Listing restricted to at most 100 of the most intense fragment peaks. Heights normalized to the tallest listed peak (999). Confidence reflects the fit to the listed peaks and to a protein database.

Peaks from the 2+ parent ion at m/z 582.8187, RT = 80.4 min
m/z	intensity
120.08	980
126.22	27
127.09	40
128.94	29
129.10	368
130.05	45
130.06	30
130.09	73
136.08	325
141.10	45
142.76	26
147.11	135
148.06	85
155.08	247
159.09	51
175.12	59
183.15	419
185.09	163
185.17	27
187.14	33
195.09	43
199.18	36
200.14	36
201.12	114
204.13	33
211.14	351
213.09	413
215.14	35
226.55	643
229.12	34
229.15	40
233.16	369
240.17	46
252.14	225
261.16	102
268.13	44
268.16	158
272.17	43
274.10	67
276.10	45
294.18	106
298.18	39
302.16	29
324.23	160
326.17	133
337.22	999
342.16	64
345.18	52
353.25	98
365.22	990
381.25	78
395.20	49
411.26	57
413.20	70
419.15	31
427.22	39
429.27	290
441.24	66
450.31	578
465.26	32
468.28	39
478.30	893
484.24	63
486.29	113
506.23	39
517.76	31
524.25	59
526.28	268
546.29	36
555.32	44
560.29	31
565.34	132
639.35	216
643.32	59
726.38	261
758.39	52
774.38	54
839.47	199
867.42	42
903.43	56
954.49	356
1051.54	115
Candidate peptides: {"IPDISPTFFK": "99%"}
Chemical formula: C57H85N11O15
Calculated monoisotopic mass: 1163.6227 Da
Precursor mass error: +0.2 ppm
Cleavages seen: 8 of 9
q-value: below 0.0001
Protein match: Permease (Ferpe_0594, H9UB31)
Position in protein: 241-250
Order taken from the database: P6-T7
Assignments:
* 120.08 = imm(F)
* 129.10 = y1-H2O+
* 130.09 = y1-NH3+
* 147.11 = y1+
* 183.15 = a2+
* 211.14 = b2+
* 294.18 = y2+
* 298.18 = a3+
* 326.17 = b3+
* 413.20 = internal-PDIS
* 441.24 = y3+
* 517.76 = y9-NH3++
* 526.28 = y9++
* 639.35 = y5+
* 726.38 = y6+
* 839.47 = y7+
* 954.49 = y8+
* 1051.54 = y9+

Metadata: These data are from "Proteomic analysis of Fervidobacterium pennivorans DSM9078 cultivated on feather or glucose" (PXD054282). Derived from Fervidobacterium pennivorans DSM 9078. Conditions of this sample: strain: DSM 9078; genome: CP003260. The enzyme used for digestion was trypsin. MS instrument: Orbitrap Exploris 480.